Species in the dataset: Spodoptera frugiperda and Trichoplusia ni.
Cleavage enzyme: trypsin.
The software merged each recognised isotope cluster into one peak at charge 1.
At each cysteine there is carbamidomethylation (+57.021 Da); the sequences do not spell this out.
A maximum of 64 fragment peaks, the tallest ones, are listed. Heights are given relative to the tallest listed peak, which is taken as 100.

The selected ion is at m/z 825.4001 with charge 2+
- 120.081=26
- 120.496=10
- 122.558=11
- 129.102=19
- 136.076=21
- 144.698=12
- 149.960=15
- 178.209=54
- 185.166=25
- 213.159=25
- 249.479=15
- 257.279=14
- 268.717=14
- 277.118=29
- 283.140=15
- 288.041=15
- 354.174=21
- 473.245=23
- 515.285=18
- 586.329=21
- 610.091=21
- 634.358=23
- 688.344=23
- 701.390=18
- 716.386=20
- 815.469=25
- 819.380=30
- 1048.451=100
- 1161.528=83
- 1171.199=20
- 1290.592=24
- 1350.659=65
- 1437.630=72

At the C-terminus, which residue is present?
Arginine, symbol R.

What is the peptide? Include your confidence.
- LVFELNDMSQGGPSR | 99%

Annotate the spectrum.
473.245 y5; 688.344 y7; 819.380 y8; 1048.451 y10; 1161.528 y11; 1290.592 y12; 1437.630 y13; 213.159 b2; 716.386 b6; 185.166 a2; 277.118 int. FE; 120.081 imm. F

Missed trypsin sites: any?
Zero.